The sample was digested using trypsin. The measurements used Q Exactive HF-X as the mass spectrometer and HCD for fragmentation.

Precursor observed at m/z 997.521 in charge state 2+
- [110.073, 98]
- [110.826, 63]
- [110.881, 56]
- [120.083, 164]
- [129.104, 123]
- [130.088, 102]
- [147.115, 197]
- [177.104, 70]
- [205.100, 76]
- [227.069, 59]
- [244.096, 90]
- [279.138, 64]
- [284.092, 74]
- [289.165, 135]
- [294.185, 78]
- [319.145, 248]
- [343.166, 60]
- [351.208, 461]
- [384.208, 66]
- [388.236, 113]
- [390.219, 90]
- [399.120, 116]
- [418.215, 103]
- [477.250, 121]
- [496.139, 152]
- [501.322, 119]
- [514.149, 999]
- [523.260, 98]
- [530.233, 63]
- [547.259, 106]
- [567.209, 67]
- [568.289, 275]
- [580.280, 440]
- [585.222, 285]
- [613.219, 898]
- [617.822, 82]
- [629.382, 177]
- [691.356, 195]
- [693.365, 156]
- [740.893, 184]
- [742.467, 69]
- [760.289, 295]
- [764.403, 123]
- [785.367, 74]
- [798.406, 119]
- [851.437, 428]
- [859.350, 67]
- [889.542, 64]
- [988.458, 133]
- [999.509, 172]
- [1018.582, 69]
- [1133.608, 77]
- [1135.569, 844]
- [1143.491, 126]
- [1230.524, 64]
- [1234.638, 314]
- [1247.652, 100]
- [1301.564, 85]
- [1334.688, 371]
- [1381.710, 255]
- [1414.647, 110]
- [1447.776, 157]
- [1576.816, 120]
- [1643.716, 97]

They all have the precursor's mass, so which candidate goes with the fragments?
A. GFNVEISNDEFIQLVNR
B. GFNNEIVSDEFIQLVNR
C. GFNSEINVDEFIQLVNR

It's A: GFNVEISNDEFIQLVNR.

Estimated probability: 0.99
Explained peaks: 289.165: y2; 388.236: y3; 501.322: y4; 629.382: y5; 742.467: y6; 889.542: y7; 1018.582: y8; 1133.608: y9; 1247.652: y10; 1334.688: y11; 1447.776: y12; 1576.816: y13; 205.100: b2; 319.145: b3; 418.215: b4; 547.259: b5; 530.233: b5-NH3; 177.104: a2; 390.219: a4; 343.166: int NVE; 120.083: immonium F